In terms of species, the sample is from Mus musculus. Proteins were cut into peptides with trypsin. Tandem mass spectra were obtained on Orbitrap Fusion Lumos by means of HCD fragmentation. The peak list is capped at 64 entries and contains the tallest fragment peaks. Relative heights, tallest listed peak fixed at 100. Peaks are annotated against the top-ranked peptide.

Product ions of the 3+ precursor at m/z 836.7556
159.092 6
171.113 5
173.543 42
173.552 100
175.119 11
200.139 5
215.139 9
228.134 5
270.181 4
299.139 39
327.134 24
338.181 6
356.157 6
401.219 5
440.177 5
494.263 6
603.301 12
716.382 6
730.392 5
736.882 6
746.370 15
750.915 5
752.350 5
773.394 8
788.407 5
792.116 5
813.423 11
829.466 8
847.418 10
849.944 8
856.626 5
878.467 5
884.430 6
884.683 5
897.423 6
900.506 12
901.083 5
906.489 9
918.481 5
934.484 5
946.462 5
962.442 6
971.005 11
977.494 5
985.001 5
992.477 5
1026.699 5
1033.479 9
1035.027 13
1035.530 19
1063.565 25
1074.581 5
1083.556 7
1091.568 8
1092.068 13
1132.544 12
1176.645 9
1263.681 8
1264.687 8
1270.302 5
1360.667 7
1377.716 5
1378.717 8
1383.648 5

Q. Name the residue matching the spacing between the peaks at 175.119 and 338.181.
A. The spacing comes out at 163.062. That corresponds to tyrosine (Y), residue mass 163.063.

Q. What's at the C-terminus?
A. R, that is, arginine.

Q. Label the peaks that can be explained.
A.
175.119 y1+
338.181 y2+
603.301 y4+
716.382 y5+
829.466 y6+
900.506 y7+
1063.565 y8+
1176.645 y9+
1263.681 y10+
1377.716 y11+
813.423 y13++
1035.027 y17++
1091.568 y18++
327.134 b2+
918.481 y15-NH3++
299.139 a2+
1035.530 y17++ isotope
1092.068 y18++ isotope
1264.687 y10+ isotope
1378.717 y11+ isotope

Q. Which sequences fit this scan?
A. YYLTDNLTFNSIYALIQHYR (prob. 0.99)

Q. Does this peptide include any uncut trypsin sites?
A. No, none.

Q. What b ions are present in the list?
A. b2.

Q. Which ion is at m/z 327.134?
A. The ion b2+ gives the peak at m/z 327.134; it corresponds to the first 2 residues (YY), charge 1+.